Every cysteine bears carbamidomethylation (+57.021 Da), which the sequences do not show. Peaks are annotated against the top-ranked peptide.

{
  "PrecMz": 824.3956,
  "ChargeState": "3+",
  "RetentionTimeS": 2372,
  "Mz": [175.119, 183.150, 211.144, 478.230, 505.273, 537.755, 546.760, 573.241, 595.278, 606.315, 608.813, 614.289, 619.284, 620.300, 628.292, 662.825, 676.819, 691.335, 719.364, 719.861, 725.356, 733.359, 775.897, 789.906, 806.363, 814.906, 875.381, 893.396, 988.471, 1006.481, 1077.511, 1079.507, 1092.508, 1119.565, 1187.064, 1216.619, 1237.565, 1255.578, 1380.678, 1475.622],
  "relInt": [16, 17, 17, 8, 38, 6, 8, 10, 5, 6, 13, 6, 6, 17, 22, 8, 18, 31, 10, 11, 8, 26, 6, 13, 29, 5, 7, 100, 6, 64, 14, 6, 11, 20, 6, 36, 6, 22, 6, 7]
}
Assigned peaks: {"y1": 175.12, "y5": 505.27, "y6": 620.30, "y7": 691.34, "y8": 806.36, "y9": 893.40, "y10": 1006.48, "y11": 1119.57, "y12": 1216.62, "y12++": 608.81, "b4": 478.23, "b9": 1092.51, "b9++": 546.76, "b10": 1255.58, "b10++": 628.29, "b11++": 676.82, "b12++": 733.36, "b13++": 789.91, "y9-H2O": 875.38, "y10-H2O": 988.47, "b9-H2O++": 537.76, "b10-H2O": 1237.57, "b10-H2O++": 619.28, "int PL-CO": 183.15, "int PL": 211.14}
Likeliest peptide: KFSDKHSFDYPLLSDADGSVSR (very strong)
Mods: none | Formula: C109H163N29O37 | Mass error: -4.6 ppm | Explained intensity: 83% | Bond coverage: 11 of 21 | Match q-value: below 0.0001 | Protein: thioredoxin-dependent peroxiredoxin (bcp, Q0RHE5) | Protein positions: 91-112 | Measured neutral mass: 2470.165 Da | Order not fixed by the main ion series: K1-D4, K5-D9, G18-S21

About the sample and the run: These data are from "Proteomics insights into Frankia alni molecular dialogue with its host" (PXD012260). Organism: Frankia alni ACN14a. Experimental condition: strain: ACN14a. Digestion of the proteins employed trypsin. Instrument: Q Exactive.